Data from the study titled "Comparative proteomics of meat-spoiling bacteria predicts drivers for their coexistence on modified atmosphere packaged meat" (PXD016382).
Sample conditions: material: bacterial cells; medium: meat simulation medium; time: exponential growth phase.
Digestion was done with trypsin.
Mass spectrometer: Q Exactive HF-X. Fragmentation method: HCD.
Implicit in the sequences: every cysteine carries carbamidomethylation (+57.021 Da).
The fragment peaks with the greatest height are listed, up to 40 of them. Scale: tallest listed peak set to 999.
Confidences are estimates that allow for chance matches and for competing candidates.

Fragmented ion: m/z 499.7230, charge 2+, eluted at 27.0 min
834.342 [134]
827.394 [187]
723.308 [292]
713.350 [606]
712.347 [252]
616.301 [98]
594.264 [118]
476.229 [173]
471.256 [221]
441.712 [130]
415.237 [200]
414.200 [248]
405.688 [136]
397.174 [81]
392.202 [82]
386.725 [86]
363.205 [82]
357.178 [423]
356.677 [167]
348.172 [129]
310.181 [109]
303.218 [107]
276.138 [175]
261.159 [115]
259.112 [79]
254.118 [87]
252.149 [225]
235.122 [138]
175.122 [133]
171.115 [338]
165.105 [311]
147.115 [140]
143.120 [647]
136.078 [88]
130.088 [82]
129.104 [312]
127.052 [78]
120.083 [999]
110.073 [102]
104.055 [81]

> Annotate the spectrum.
104.055 = imm(M) | 120.083 = imm(F) | 129.104 = y1-H2O | 130.088 = y1-NH3 | 147.115 = y1 | 254.118 = y4++ | 259.112 = b2-NH3 | 261.159 = y2 | 276.138 = b2 | 392.202 = y3 | 594.264 = y5 | 723.308 = y6 | 834.342 = y7-NH3

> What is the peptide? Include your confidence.
FQESDMNK
Conf.: 99%
Competing matches: none in contention

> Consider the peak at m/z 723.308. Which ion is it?
Ion: y6. m/z: 723.308. Corresponds to the last 6 residues (ESDMNK), charge 1+.

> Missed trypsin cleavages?
There are none.

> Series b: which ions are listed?
b2.

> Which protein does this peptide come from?
Zinc ribbon domain-containing protein (RAK27_10300, A0AAW9JU52, Carnobacterium maltaromaticum), residues 60 to 67.